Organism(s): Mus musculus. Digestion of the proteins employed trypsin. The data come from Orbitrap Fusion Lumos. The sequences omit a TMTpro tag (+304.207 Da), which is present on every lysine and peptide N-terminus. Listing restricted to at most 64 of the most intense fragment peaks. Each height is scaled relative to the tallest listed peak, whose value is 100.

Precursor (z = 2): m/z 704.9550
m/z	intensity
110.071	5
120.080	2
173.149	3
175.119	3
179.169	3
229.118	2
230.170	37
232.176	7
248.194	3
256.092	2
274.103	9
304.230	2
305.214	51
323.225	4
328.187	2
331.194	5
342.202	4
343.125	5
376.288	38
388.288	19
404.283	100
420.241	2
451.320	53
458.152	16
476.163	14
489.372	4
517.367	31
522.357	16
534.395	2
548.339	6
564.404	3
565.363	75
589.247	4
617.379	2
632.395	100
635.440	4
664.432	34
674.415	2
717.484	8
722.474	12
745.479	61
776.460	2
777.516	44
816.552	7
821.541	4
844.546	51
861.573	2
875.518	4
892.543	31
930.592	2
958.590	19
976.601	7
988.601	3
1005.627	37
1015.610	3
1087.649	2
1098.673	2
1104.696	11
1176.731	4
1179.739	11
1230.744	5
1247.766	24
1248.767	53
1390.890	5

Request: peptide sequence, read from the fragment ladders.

The precursor at m/z 704.9550 with charge 2+ has a neutral mass of 1407.895 Da.

We read the y series from the C-terminus, starting from water plus a proton (19.018):
y1 451.320: +432.302 = K(+304.21)
y2 565.363: +114.043 = N
y3 664.432: +99.069 = V
y4 777.516: +113.084 = L/I
y5 892.543: +115.027 = D
y6 1005.627: +113.084 = L/I
MH+ exceeds the last y ion by 403.28, corresponding to V with the terminal +304.21

b series, read from the N-terminus, beginning at a proton (1.007):
b1 404.283: +403.276 = V with the terminal +304.21
b2 517.367: +113.084 = L/I
b3 632.395: +115.028 = D
b4 745.479: +113.084 = L/I
b5 844.546: +99.067 = V
b6 958.590: +114.044 = N
From the last b ion to the whole peptide (MH+ - H2O): 432.30 = K(+304.21)

The peptide VIDLVNK is the match, with a theoretical mass of 1407.895 Da. These steps cannot tell L from I.

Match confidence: very strong, 99%
Matched peaks: int ID = 229.118; tag ion = 305.214; int DLV = 328.187; int IDL = 342.202; a1 = 376.288; b1 = 404.283; y1 = 451.320; a2 = 489.372; b2 = 517.367; y2-NH3 = 548.339; y2 = 565.363; b3 = 632.395; y3 = 664.432; a4 = 717.484; b4 = 745.479; y4 = 777.516; a5 = 816.552; b5 = 844.546; y5-NH3 = 875.518; y5 = 892.543; a6 = 930.592; b6 = 958.590; y6-NH3 = 988.601; y6 = 1005.627